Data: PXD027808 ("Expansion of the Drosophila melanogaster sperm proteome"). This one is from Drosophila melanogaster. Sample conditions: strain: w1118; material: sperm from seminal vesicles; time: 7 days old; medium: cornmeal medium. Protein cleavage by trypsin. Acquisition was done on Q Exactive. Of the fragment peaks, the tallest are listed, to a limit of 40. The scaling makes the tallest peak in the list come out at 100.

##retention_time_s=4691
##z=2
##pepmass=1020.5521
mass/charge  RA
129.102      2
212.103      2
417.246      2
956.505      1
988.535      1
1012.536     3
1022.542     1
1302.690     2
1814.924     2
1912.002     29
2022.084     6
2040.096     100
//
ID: KPPNSTISQVLTIEDELR
Confidence: 90%
Runners-up: -
Modified residues: none; Calculated monoisotopic mass: 2039.0899 Da; Precursor error: -0.1 ppm; Explained intensity: 89%; Bonds covered: 4 of 17; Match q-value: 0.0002; Precursor neutral mass: 2039.090 Da; Order not fixed by the main ion series: P2-I7, S8-V10, L11-D15, E16-R18
Peak assignments: 2040.096: precursor+; 1912.002: y17+; 1302.690: y11+; 417.246: y3+; 956.505: y17++; 988.535: y8+